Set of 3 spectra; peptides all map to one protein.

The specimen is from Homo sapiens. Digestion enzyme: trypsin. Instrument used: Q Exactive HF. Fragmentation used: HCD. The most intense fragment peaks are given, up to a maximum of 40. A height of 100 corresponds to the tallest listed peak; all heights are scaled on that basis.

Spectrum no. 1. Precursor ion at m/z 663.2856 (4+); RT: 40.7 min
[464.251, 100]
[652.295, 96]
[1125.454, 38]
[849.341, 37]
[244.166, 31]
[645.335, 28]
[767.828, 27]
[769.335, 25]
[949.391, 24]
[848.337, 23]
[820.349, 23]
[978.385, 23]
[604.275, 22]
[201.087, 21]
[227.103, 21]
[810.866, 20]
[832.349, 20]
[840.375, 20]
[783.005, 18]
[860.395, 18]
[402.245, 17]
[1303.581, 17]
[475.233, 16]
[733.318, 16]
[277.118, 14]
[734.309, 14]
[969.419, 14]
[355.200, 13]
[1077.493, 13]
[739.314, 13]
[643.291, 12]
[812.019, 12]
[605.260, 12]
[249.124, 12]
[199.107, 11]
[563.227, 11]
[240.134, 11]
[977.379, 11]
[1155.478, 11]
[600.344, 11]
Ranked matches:
1. ESSPEKEAEEGC(pam)PEKESEEGC(pam)PK [almost certain, 99%]
Peaks accounted for: y11^2 652.295, y2 244.166, y13^2 767.828, b7-H2O 769.335, y8 949.391, y7 820.349, y5 604.275, internal EA 201.087, internal PE 227.103, y14^2 832.349, b8-H2O 840.375, y20^3 783.005, y11 1303.581, y4 475.233, y6 733.318, b9-H2O 969.419, internal PEK 355.200, y9 1077.493, y12^2 739.314, y11-H2O^2 643.291, y21^3 812.019, internal PE-CO 199.107, b11-H2O 1155.478

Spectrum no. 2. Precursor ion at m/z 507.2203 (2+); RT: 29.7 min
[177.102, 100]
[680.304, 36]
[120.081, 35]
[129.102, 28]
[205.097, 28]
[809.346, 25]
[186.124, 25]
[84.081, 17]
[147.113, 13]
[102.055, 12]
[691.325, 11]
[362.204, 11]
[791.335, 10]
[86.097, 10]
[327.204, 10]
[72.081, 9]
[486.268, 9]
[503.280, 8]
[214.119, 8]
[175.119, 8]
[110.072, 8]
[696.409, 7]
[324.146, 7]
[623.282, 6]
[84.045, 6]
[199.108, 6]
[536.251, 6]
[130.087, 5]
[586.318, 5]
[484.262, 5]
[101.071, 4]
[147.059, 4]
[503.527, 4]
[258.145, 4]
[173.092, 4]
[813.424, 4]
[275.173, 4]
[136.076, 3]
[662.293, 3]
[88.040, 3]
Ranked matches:
1. GFEGSC(pam)SQK [almost certain, 99%]
Peaks accounted for: a2 177.102, y6 680.304, immonium F 120.081, y1-H2O 129.102, b2 205.097, y7 809.346, immonium K-NH3 84.081, y1 147.113, immonium E 102.055, y3 362.204, y7-H2O 791.335, y5 623.282, immonium E-H2O 84.045, y4 536.251, y1-NH3 130.087, immonium Q 101.071, y2-NH3 258.145, y2 275.173, y6-H2O 662.293

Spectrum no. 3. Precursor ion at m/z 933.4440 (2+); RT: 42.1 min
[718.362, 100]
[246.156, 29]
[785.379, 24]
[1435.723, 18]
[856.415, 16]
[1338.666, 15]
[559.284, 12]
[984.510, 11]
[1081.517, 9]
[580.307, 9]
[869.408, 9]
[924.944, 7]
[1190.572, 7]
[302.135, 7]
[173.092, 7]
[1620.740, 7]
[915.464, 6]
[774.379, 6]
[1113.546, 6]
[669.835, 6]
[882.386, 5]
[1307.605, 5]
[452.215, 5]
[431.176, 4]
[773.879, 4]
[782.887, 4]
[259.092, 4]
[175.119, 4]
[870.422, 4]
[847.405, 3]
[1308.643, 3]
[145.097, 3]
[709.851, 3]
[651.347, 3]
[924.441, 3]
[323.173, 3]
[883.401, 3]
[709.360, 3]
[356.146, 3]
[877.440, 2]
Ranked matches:
1. TAEEPPQEKAPEPTDAR [almost certain, 99%]
Peaks accounted for: y13^2 718.362, y2 246.156, y7 785.379, y13 1435.723, y8 856.415, y12 1338.666, y5 559.284, y9 984.510, b10 1081.517, internal PPQEK 580.307, b3 302.135, b2 173.092, b15 1620.740, y14-H2O^2 13C 774.379, y10 1113.546, y12^2 669.835, b8 882.386, b12 1307.605, internal EPPQ 452.215, b4 431.176, y14-H2O^2 773.879, y14^2 782.887, internal EE 259.092, y1 175.119, y15^2 847.405, a2 145.097, y13-NH3^2 709.851, internal PPQEKA 651.347, p-H2O^2 924.441, internal PPQ 323.173, y13-H2O^2 709.360, internal EEP 356.146

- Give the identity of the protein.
  17S U2 SnRNP complex component HTATSF1 (HTATSF1, O43719).

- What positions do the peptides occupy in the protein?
  TAEEPPQEKAPEPTDAR (96-112), ESSPEKEAEEGCPEKESEEGCPK (451-473), GFEGSCSQK (475-483).

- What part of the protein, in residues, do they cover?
  49 of the 755 residues, or 6%.